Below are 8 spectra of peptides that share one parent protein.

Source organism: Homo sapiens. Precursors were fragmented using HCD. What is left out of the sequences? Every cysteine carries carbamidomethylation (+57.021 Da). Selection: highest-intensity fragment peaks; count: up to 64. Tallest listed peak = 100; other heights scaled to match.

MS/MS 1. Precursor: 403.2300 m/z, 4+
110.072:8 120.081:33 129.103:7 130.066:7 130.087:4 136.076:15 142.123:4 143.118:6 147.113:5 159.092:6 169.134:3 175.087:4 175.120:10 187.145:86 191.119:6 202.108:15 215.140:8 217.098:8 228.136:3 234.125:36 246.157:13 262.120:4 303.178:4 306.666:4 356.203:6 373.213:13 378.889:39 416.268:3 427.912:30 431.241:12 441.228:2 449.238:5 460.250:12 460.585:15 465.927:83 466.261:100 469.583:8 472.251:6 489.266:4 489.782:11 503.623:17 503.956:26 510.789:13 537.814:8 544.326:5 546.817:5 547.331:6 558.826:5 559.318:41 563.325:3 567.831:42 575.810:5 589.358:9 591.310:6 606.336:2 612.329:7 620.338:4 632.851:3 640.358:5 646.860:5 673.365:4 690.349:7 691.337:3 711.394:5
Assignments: y(1) +R 175.120, y(2) +A 246.157, y(4) +PE 472.251, y(10)^2+ 567.831, y(10)^3+ 378.889, y(11)^3+ +F 427.912, y(12)^3+ +N 465.927, y(13)^3+ +L 503.623, b(2) +TL 215.140, y(9)-NH3^2+ 510.789, y(10)-H2O^2+ 558.826, y(10)-NH3^2+ 559.318, y(11)-NH3^2+ 632.851, a(2) 187.145, int. LN 228.136, int. NF-CO 234.125, int. NF 262.120, Imm-F 120.081, y(12)^3+ 13C 466.261, y(13)^3+ 13C 503.956
Interpretation: TLNFPGVRPRPEAR (fairly confident)

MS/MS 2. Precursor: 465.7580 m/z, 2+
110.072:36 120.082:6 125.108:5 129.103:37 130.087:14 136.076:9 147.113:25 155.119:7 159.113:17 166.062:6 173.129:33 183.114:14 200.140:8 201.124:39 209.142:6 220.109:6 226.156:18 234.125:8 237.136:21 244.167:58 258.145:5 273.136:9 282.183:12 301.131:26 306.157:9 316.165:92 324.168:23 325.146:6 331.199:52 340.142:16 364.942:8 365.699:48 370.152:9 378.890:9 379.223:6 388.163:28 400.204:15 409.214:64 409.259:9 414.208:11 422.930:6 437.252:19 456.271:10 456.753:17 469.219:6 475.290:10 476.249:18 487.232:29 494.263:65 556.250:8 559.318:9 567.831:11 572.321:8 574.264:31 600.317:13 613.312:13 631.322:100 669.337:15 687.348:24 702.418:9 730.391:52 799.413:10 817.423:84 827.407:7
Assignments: y(1) +K 147.113, y(2) +P 244.167, y(3) +S 331.199, y(4) +Y 494.263, y(5) +H 631.322, y(5)^2+ 316.165, y(6) +V 730.391, y(6)^2+ 365.699, y(7) +S 817.423, y(7)^2+ 409.214, b(2) +LS 201.124, b(4) +VH 437.252, b(5) +Y 600.317, b(6) +S 687.348, y(1)-H2O 129.103, y(1)-NH3 130.087, y(2)-H2O 226.156, y(4)-H2O 476.249, y(5)-H2O 613.312, y(7)-H2O 799.413, b(2)-H2O 183.114, b(3)-H2O 282.183, b(6)-H2O 669.337, a(2) 173.129, a(4) 409.259, a(5) 572.321, precursor-H2O^2+ 456.753, int. VH-CO 209.142, int. VH 237.136, int. HY-CO 273.136, int. HY 301.131, int. SVH-H2O 306.157, int. SVH 324.168, int. HYS-H2O 370.152, int. HYS 388.163, int. SVHY 487.232, Imm-H 110.072, Imm-Y 136.076
Interpretation: LSVHYSPK (confident)

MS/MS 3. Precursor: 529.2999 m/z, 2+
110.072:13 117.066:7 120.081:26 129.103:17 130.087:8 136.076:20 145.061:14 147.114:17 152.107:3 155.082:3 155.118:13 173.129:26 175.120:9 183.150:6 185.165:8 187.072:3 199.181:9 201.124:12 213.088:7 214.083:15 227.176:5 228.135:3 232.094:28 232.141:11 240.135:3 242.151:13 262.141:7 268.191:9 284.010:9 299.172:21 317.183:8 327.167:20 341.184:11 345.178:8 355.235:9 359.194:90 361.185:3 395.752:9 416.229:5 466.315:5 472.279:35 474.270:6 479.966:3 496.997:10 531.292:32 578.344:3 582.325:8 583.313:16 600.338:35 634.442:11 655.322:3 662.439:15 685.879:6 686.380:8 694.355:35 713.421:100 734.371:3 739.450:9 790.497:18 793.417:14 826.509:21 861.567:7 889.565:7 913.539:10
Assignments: y(1) +K 147.114, y(2) +D 262.141, y(3) +P 359.194, y(4) +L 472.279, y(5) +Q 600.338, y(6) +L 713.421, y(7) +I 826.509, y(8) +S 913.539, b(2) +SG 145.061, b(3) +S 232.094, b(4) +I 345.178, y(1)-H2O 129.103, y(1)-NH3 130.087, y(3)-H2O 341.184, y(5)-H2O 582.325, y(5)-NH3 583.313, b(3)-H2O 214.083, b(4)-H2O 327.167, a(2) 117.066, a(4) 317.183, int. SI-CO 173.129, int. IL-CO 199.181, int. SI 201.124, int. PD 213.088, int. IL 227.176, int. LQ 242.151, int. ILQ 355.235
Interpretation: SGSILQLPDK (confident)

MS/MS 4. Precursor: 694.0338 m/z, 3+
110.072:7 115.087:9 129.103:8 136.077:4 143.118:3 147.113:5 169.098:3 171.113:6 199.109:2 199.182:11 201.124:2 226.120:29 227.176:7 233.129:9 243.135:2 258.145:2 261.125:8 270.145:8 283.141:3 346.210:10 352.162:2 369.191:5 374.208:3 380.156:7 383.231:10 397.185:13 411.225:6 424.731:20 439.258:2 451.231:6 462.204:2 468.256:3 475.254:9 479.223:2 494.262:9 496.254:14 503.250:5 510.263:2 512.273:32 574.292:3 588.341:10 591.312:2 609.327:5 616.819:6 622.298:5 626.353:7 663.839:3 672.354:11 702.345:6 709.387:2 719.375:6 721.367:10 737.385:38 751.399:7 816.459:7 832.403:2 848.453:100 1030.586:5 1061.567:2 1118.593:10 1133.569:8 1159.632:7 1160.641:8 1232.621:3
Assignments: y(1) +K 147.113, y(3) +AQ 346.210, y(4) +E 475.254, y(5) +L 588.341, y(6) +Y 751.399, y(7) +P 848.453, y(7)^2+ 424.731, y(9) +NV 1061.567, y(10) +G 1118.593, y(12)^2+ +PQ 672.354, b(2) +TP 199.109, b(3) +A 270.145, b(4) +L 383.231, b(5) +E 512.273, b(6) +P 609.327, b(7) +Q 737.385, b(11) 1133.569, b(12) +V 1232.621, y(1)-H2O 129.103, y(2)-NH3 258.145, y(12)-NH3^2+ 663.839, b(5)-H2O 494.262, b(6)-H2O 591.312, b(7)-H2O 719.375, a(2) 171.113, a(7) 709.387, int. PA 169.098, int. PQ 226.120, int. PY-CO 233.129, int. LE 243.135, int. PY 261.125, int. PQG 283.141, int. PYL 374.208, int. PQGN 397.185, int. PALE 411.225, int. PQPQ 451.231, int. PQGNV 496.254, int. PYLE 503.250, int. PYLEA 574.292, int. PQPQGN 622.298, int. PYLEAQ 702.345, Imm-Y 136.077
Interpretation: TPALEPQPQGNVPYLEAQK (confident)

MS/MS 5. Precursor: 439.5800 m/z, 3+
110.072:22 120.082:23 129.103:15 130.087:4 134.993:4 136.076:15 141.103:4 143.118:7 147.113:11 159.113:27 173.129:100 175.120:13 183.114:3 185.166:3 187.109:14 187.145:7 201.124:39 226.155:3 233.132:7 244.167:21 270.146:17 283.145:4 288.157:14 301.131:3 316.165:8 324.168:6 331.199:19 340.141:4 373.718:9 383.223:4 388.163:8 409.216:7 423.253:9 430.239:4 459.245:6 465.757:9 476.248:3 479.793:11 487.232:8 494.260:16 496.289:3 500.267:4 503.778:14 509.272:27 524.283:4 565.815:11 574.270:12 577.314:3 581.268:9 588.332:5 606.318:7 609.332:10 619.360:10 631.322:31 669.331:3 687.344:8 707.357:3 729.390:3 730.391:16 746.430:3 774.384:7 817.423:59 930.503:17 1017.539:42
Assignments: y(1) +K 147.113, y(2) +P 244.167, y(3) +S 331.199, y(4) +Y 494.260, y(5) +H 631.322, y(5)^2+ 316.165, y(6) +V 730.391, y(7) +S 817.423, y(7)^2+ 409.216, y(8) +L 930.503, y(8)^2+ 465.757, y(9) +S 1017.539, y(9)^2+ 509.272, y(10)^2+ +L 565.815, y(11)^2+ +S 609.332, b(2) +VS 187.109, y(1)-H2O 129.103, y(1)-NH3 130.087, y(2)-H2O 226.155, y(4)-H2O 476.248, y(9)-H2O^2+ 500.267, a(2) 159.113, int. SL-CO 173.129, int. SL-H2O 183.114, int. SL 201.124, int. SLS-H2O 270.146, int. SLS 288.157, int. HY 301.131, int. SVH 324.168, int. HYS 388.163, int. SVHY 487.232, Imm-H 110.072, Imm-Y 136.076
Interpretation: VSLSLSVHYSPK (confident)

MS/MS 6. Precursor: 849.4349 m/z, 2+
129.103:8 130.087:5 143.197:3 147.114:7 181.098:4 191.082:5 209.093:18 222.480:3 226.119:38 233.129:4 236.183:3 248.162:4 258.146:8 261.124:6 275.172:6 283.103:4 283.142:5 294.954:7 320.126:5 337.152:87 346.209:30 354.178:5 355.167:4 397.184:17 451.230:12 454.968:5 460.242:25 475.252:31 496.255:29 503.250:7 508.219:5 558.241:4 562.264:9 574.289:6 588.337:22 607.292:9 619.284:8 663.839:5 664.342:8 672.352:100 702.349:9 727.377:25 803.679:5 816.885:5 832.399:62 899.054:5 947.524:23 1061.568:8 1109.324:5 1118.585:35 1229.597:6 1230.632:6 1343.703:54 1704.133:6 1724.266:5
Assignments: y(1) +K 147.114, y(2) +Q 275.172, y(3) +A 346.209, y(4) +E 475.252, y(5) +L 588.337, y(8) +VPY 947.524, y(9) +N 1061.568, y(10) +G 1118.585, y(12) +PQ 1343.703, y(12)^2+ 672.352, b(3) +EPQ 355.167, y(1)-H2O 129.103, y(1)-NH3 130.087, y(2)-NH3 258.146, y(12)-NH3^2+ 663.839, y(13)-H2O^2+ 727.377, b(2)-H2O 209.093, b(3)-H2O 337.152, b(5)-H2O 562.264, b(6)-H2O 619.284, b(8)-H2O 832.399, int. PQ 226.119, int. PY-CO 233.129, int. PY 261.124, int. PQG 283.142, int. QPQ 354.178, int. PQGN 397.184, int. PQPQ 451.230, int. PQGNV 496.255, int. PYLE 503.250, int. PYLEA 574.289, int. PYLEAQ 702.349, y(12)-NH3^2+ 13C 664.342
Interpretation: EPQPQGNVPYLEAQK (confident)

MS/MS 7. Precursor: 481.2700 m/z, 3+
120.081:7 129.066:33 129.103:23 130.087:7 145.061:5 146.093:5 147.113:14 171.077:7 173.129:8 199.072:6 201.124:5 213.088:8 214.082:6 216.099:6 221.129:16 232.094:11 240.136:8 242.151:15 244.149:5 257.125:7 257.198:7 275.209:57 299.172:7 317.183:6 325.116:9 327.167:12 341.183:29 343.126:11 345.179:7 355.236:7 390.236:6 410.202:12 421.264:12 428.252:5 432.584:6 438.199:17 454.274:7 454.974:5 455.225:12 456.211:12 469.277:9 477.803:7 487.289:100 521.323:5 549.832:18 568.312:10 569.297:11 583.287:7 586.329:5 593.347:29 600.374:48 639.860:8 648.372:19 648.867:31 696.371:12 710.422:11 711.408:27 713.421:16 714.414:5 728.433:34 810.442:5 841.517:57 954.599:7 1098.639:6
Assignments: y(1) +K 147.113, y(2) +K 275.209, y(3) +D 390.236, y(4) +P 487.289, y(4)^2+ 244.149, y(5) +L 600.374, y(6) +Q 728.433, y(7) +L 841.517, y(7)^2+ 421.264, y(8) +I 954.599, y(8)^2+ 477.803, y(9)^2+ +S 521.323, y(10)^2+ +G 549.832, y(11)^2+ +S 593.347, b(2) +GA 129.066, b(3) +Q 257.125, y(1)-H2O 129.103, y(1)-NH3 130.087, y(2)-H2O 257.198, y(4)-H2O 469.277, y(6)-H2O 710.422, y(6)-NH3 711.408, y(12)-H2O^2+ 648.372, y(12)-NH3^2+ 648.867, b(7)-H2O 583.287, b(8)-H2O 696.371, int. SG 145.061, int. SI-CO 173.129, int. SI 201.124, int. PD 213.088, int. SGS-H2O 214.082, int. QS 216.099, int. SGS 232.094, int. LQ 242.151, int. PDK 341.183, int. SGSI 345.179, int. ILQ 355.236
Interpretation: GAQSGSILQLPDKK (fairly confident)

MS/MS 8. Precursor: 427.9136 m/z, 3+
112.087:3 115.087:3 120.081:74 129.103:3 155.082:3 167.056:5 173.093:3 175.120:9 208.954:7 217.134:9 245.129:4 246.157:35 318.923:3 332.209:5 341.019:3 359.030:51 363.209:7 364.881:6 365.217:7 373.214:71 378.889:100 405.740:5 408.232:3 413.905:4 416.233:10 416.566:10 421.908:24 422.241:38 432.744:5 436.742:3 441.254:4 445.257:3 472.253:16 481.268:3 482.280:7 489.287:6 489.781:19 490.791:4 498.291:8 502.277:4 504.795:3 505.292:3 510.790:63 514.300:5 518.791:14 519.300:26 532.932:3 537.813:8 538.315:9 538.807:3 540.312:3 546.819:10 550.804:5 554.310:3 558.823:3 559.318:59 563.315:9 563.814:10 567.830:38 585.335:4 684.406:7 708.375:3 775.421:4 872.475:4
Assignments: y(1) +R 175.120, y(2) +A 246.157, y(4) +PE 472.253, y(6)^2+ +PR 363.209, y(7)^2+ +R 441.254, y(8)^2+ +V 490.791, y(9)^2+ +G 519.300, y(10)^2+ +P 567.830, y(10)^3+ 378.889, b(2) +FP 245.129, b(7)^2+ 405.740, b(9)^2+ +PE 518.791, b(10)^2+ +A 554.310, y(6)-NH3 708.375, y(7)-NH3^2+ 432.744, y(8)-NH3^2+ 482.280, y(9)-NH3^2+ 510.790, y(10)-H2O^2+ 558.823, y(10)-NH3^2+ 559.318, b(8)-H2O^2+ 445.257, a(2) 217.134, precursor-H2O^3+ 421.908, precursor-NH3^3+ 422.241, int. PG 155.082, Imm-R-NH3 112.087, Imm-F 120.081
Interpretation: FPGVRPRPEAR (confident)

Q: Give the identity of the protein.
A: Sialic acid-binding Ig-like lectin 10 (SIGLEC10, Q96LC7).

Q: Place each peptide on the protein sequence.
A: TPALEPQPQGNVPYLEAQK (250-268), EPQPQGNVPYLEAQK (254-268), VSLSLSVHYSPK (436-447), LSVHYSPK (440-447), GAQSGSILQLPDKK (528-541), SGSILQLPDK (531-540), TLNFPGVRPRPEAR (669-682), FPGVRPRPEAR (672-682).

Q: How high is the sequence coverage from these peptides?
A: 59 of the 697 residues, or 8%.